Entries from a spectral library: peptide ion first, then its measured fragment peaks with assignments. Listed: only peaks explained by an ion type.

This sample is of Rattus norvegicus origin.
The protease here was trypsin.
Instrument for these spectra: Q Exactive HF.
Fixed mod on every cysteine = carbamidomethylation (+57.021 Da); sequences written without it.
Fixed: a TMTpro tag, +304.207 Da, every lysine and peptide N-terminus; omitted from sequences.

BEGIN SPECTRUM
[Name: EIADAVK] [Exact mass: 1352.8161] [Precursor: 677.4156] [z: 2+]
#m/z;intensidad;asignación
1353.82;100;p
451.32;19;y1
733.40;9;b4
434.26;6;b1
804.44;6;b5
621.42;5;y3
903.51;5;b6
305.21;4;whole tag
547.34;3;b2
807.49;3;y5
736.45;3;y4
618.38;2;b3
920.57;2;y6
550.39;2;y2
406.26;1;a1
END SPECTRUM
Match confidence: 0.99

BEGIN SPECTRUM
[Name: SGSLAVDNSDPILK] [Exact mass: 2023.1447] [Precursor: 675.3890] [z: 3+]
#m/z;intensidad;asignación
720.42;100;b5
564.40;86;y2
774.54;65;y4
451.32;61;y1
649.38;53;b4
819.49;37;b6
183.15;37;int. PI-28
1250.62;25;b10
934.52;24;b7
536.30;23;b3
677.49;18;y3
211.14;16;int. PI
387.77;10;y4^2
305.21;8;whole tag
230.08;8;int. DN
621.39;7;a4
1233.59;7;b10-17
631.37;7;b4-18
889.57;6;y5
518.29;6;b3-18
1135.59;5;b9
202.08;5;int. NS
1048.56;5;b8
299.10;5;int. DNS-18
692.43;5;a5
791.49;4;a6
392.25;4;b1
317.11;4;int. DNS
END SPECTRUM
Match confidence: 0.99